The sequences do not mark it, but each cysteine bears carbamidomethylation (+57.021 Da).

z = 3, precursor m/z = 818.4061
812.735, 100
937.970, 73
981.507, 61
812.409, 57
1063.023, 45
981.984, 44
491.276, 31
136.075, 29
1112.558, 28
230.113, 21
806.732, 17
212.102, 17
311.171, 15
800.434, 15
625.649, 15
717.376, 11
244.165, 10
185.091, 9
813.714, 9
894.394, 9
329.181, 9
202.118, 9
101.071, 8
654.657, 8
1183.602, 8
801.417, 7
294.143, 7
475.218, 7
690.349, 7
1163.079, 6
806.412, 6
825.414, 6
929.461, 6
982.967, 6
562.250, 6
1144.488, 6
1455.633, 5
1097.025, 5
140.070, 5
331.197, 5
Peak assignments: 101.07 (a_1), 136.08 (imm(Y)), 185.09 (SP internal), 202.12 (a_2), 212.10 (b_2-H2O), 230.11 (b_2), 244.17 (y_2), 311.17 (b_3-H2O), 329.18 (b_3), 331.20 (y_3), 475.22 (b_4-NH3), 491.28 (y_9++), 562.25 (b_5-NH3), 717.38 (y_13++), 812.41 (parent-H2O+++), 812.74 (parent-NH3+++), 825.41 (y_15++), 929.46 (y_17-NH3++), 937.97 (y_17++), 1063.02 (y_19++), 1112.56 (y_20++), 1163.08 (y_21++), 1183.60 (y_11), 1455.63 (b_13-NH3)
Candidate sequences: {"QTVYSPQTDHLSDPNRPSVSPK": 0.99}
Calculated monoisotopic mass: 2452.1983 Da | Bonds covered: 10 of 21 | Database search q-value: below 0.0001 | From protein: Sigma-54-dependent Fis family transcriptional regulator (DWX27_10735, A0A3E4KPB8) | Protein positions: 126-147 | Organism: Bacteroides intestinalis

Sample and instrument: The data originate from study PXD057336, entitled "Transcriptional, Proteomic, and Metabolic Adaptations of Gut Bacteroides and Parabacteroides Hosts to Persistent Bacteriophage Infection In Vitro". Digest: trypsin. Fragmentation was carried out by HCD, with Orbitrap Exploris 480 as the instrument.